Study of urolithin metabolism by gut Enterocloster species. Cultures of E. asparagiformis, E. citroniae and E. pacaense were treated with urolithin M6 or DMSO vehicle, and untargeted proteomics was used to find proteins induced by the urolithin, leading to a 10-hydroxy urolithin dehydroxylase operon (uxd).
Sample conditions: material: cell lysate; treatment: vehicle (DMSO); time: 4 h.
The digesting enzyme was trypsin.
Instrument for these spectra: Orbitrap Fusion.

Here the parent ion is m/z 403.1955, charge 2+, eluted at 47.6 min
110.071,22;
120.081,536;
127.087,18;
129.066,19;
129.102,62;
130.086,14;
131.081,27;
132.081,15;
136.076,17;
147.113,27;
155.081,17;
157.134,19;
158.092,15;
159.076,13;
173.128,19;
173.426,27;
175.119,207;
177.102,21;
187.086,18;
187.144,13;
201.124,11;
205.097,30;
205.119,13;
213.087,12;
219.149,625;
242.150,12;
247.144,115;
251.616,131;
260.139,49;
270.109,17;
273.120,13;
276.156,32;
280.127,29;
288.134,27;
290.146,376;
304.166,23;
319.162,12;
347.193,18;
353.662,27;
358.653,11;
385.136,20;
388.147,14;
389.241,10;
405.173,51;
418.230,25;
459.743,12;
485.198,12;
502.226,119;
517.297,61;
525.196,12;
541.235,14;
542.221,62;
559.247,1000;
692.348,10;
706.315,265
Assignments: 175.12: y1 +R, 290.15: y2 +D, 405.17: y3 +D, 502.23: y4 +P, 251.62: y4^2+, 559.25: y5 +G, 280.13: y5^2+, 706.32: y6 +F, 353.66: y6^2+, 247.14: b2 +VF, 304.17: b3 +G, 158.09: y1-NH3, 273.12: y2-NH3, 388.15: y3-NH3, 485.20: y4-NH3, 541.24: y5-H2O, 542.22: y5-NH3, 219.15: a2, 127.09: int. GP-CO, 155.08: int. GP, 177.10: int. FG-CO, 205.10: int. FG, 213.09: int. PD, 270.11: int. GPD, 385.14: int. GPDD, 120.08: Imm-F
Rank 1: VFGPDDR, probability 99%
Modifications: none
Chemical formula: C35H52N10O12
Calculated monoisotopic mass: 804.3766 Da
Precursor mass error: -0.2 ppm
Bonds covered: 6 of 6
Neutral mass: 804.376 Da
Stretches of unproven order: none